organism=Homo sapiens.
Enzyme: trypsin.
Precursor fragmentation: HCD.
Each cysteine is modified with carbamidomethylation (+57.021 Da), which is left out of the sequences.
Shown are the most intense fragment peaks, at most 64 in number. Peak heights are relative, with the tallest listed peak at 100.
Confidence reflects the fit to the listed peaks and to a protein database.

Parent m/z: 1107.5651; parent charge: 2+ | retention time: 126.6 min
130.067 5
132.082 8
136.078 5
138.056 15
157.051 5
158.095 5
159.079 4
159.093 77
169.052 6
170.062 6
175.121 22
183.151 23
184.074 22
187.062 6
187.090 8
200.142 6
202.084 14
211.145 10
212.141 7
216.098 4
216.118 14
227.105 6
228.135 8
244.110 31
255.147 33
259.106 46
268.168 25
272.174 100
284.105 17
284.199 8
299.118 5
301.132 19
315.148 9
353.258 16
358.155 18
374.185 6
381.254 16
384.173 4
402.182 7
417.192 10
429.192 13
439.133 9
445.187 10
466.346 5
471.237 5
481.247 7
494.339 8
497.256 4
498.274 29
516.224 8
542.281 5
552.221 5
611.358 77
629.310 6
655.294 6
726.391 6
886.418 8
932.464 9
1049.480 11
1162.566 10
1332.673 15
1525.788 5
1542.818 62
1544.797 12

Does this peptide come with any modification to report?
Yep: carbamylation on the N-terminus.

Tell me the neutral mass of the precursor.
From (m/z − 1.00728) × 2 we get 2213.116 Da.

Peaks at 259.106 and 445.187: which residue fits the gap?
The distance between the peaks is 186.081, which fits the residue mass of tryptophan (W), 186.079.

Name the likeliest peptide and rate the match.
(+43.01)-SAGWNIPIGLLYCDLPEPR - very strong

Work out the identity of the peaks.
m/z 175.121: y1
m/z 272.174: y2
m/z 498.274: y4
m/z 611.358: y5
m/z 726.391: y6
m/z 886.418: y7
m/z 1049.480: y8
m/z 1162.566: y9
m/z 1332.673: y11
m/z 1542.818: y13
m/z 202.084: b2
m/z 259.106: b3
m/z 445.187: b4
m/z 158.095: y1-NH3
m/z 255.147: y2-NH3
m/z 481.247: y4-NH3
m/z 1525.788: y13-NH3
m/z 184.074: b2-H2O
m/z 655.294: b6-NH3
m/z 417.192: a4
m/z 183.151: int. IP-CO
m/z 200.142: int. NI-CO
m/z 211.145: int. IP
m/z 227.105: int. PE
m/z 228.135: int. NI
m/z 244.110: int. GW
m/z 268.168: int. PIG
m/z 284.199: int. IGL
m/z 301.132: int. WN
m/z 315.148: int. AGW
m/z 358.155: int. GWN
m/z 381.254: int. IPIG
m/z 429.192: int. AGWN
m/z 439.133: int. YCD
m/z 471.237: int. GWNI
m/z 494.339: int. PIGLL
m/z 552.221: int. LYCD
m/z 136.078: immonium Y
m/z 159.093: immonium W

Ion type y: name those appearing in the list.
y1, y2, y4, y5, y6, y7, y8, y9, y11 and y13.

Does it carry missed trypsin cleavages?
None.

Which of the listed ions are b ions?
b2, b3 and b4.